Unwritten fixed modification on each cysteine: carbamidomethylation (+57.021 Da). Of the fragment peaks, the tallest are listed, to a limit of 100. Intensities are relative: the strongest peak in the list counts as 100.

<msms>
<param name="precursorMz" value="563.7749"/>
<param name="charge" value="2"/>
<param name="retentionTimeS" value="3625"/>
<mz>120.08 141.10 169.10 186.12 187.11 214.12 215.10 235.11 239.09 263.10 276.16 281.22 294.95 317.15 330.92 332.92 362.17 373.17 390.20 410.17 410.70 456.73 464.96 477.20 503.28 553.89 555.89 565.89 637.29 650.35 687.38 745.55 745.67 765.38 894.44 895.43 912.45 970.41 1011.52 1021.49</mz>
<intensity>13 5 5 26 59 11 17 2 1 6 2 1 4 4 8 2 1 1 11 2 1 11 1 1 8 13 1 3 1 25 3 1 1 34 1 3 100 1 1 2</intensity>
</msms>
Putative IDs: {"N(deam)VFDFLNEK": 0.99}
Modifications: deamidation on N1
Formula: C52H75N11O17
Theoretical neutral mass: 1125.5342 Da
Precursor mass error: +0.9 ppm
Share of listed intensity explained: 75%
From protein: Zinc finger CCCH-type with G patch domain-containing protein (ZGPAT, Q8N5A5)
Location: 413-421
Protein's organism: Homo sapiens
Measured neutral mass: 1125.535 Da
Order not fixed by the main ion series: E8-K9
Annotated peaks:
  120.08 immonium F
  187.11 a2
  215.10 b2
  235.11 int(FD-28)
  263.10 int(FD)
  276.16 y2
  362.17 b3
  373.17 y3-17
  390.20 y3
  410.17 int(FDF)
  456.73 y7^2
  477.20 b4
  503.28 y4
  650.35 y5
  765.38 y6
  894.44 y7-18
  912.45 y7
  1011.52 y8

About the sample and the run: organism=Homo sapiens. Digestion of the proteins employed trypsin. Precursor fragmentation: HCD.